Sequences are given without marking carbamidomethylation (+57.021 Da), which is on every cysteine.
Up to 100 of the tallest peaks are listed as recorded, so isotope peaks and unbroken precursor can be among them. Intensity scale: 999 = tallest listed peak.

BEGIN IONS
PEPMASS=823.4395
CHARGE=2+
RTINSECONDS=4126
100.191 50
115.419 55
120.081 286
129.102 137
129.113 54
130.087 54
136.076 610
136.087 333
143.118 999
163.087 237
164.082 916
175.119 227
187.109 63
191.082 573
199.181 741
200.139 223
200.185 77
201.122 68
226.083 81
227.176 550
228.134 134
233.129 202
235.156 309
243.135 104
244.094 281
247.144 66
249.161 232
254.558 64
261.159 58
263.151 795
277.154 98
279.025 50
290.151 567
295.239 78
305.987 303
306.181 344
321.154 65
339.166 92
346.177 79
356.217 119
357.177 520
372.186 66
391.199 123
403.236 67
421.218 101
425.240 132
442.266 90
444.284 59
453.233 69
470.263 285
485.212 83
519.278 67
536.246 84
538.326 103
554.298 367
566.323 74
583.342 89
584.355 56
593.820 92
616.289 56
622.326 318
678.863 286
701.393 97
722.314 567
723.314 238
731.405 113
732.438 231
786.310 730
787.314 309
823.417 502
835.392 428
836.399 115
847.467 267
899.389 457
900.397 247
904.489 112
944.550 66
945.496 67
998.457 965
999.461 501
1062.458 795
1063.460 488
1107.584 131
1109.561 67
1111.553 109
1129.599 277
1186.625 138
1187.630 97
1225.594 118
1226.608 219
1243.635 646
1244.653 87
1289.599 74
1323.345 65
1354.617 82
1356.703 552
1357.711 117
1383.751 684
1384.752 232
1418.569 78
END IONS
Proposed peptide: (carb)-FVIGGPQGDTGLTGRK
Certainty: strong, 85%
Other contenders: another sequence or form [very weak, 15%]
Modifications: carbamylation on the N-terminus
Mass error: +3.7 ppm
Explained intensity: 25%
Bonds covered: 8 of 15
Protein's organism: Clostridioides difficile
Peak assignments:
120.081	Imm-F
129.102	y1-H2O
129.113	Imm-R
130.087	y1-NH3
163.087	a1
191.082	b1
228.134	IGG internal
290.151	b2
403.236	b3
593.820	y12²⁺
622.326	y13²⁺
678.863	y14²⁺
732.438	y7
847.467	y8
904.489	y9
998.457	b10-NH3
999.461	b10-NH3 isotope
1129.599	y11
1186.625	y12
1187.630	y12 isotope
1226.608	y13-NH3
1243.635	y13

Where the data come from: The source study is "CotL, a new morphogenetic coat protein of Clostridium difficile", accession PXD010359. Sample: Clostridioides difficile 630. The sample: strain: 630; material: spores; extract: total spore proteins, urea 8 M. Peptides were generated by digestion with trypsin. Which instrument and fragmentation? Q Exactive HF and HCD.